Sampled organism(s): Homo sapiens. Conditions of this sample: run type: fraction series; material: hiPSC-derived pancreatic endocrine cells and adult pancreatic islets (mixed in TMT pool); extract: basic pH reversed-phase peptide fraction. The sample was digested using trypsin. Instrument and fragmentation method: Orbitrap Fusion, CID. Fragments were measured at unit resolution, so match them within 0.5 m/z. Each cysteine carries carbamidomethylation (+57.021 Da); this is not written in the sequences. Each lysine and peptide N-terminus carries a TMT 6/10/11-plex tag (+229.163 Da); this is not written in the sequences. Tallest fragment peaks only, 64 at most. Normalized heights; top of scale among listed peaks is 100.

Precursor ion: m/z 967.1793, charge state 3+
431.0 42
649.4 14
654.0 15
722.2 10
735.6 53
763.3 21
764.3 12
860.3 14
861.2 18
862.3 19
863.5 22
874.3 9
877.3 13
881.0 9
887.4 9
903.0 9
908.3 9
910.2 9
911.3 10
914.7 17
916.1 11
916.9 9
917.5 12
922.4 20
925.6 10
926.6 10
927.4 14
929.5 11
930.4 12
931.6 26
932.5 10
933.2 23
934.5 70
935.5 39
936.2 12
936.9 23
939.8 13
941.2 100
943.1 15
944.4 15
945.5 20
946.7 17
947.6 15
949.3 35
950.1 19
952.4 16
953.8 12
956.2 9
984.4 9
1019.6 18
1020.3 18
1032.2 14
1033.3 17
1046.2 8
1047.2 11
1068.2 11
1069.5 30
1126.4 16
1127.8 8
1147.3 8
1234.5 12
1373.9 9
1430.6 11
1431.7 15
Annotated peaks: b4 2+ (431.0) | y4 (649.4) | b9 2+ (735.6) | y5 (763.3) | y5 M+1 (764.3) | b4 (860.3) | y6 (862.3) | b5 (917.5) | y7 (933.2) | b12 2+ (934.5) | b14 2+ (1019.6) | y16 2+ (1020.3) | y8 (1032.2) | y9 (1147.3) | y11 (1430.6)
Best candidate: GTKN(deam)GQFNYPWDVAVNSEGK - 95%
Modified residues: deamidation on N4 | Molecular formula: C122[13C]12H202N29[15N]3O39 | Theoretical neutral mass: 2898.5121 Da | Intensity explained: 30% | Source protein: E3 ubiquitin-protein ligase TRIM71 (TRIM71, Q2Q1W2) | Residues: 694-713 | Protein's organism: Homo sapiens | Neutral mass: 2898.516 Da | Stretches of unproven order: G1-N4, Q6-Y9, P10-W11, S17-K20